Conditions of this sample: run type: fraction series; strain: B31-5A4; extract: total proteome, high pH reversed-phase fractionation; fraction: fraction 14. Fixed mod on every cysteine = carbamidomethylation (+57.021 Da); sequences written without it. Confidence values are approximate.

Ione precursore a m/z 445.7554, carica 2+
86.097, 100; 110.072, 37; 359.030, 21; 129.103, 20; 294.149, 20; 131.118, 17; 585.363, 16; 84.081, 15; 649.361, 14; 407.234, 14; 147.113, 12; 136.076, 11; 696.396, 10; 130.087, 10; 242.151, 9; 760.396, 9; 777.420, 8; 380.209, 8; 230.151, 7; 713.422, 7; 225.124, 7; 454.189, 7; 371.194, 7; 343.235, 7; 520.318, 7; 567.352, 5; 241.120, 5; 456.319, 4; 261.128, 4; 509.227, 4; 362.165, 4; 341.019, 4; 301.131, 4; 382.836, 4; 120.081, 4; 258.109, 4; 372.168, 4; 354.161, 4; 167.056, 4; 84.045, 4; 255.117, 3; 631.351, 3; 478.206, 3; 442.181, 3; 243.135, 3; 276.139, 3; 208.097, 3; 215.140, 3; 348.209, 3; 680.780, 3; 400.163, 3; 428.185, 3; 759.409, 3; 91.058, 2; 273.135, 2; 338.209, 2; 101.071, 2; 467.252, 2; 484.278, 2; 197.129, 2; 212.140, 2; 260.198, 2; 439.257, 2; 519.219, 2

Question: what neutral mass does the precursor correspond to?
Mass (neutral) 889.496 Da, computed as (m/z − 1.00728) × 2.

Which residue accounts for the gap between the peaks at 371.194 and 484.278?
A residue mass of 113.084, that of leucine or isoleucine (L/I), matches the observed gap of 113.084.

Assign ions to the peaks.
84.045 (immonium E-H2O), 84.081 (immonium K-NH3), 86.097 (immonium L/I), 101.071 (immonium Q), 129.103 (y1-H2O), 130.087 (y1-NH3), 147.113 (y1), 215.140 (internal EI-CO), 225.124 (b2-NH3), 230.151 (y2-CH4SO), 242.151 (b2), 243.135 (internal EI), 258.109 (internal QE), 261.128 (internal IM[Oxidation]), 276.139 (y2-H2O), 294.149 (y2), 343.235 (y3-CH4SO), 371.194 (b3), 380.209 (y6-H2O++), 407.234 (y3), 456.319 (y4-CH4SO), 467.252 (b4-NH3), 484.278 (b4), 520.318 (y4), 585.363 (y5-CH4SO), 631.351 (y5-H2O), 649.361 (y5), 713.422 (y6-CH4SO), 759.409 (y6-H2O), 760.396 (y6-NH3), 777.420 (y6)

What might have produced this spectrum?
1. IQEIIM[Oxidation]K (very high, 99%)

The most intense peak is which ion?
That peak, m/z 86.097, is immonium L/I: the immonium ion of leucine or isoleucine.

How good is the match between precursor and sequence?
Expected m/z 445.7544; deviation +2.2 ppm.

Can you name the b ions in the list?
b2, b3 and b4.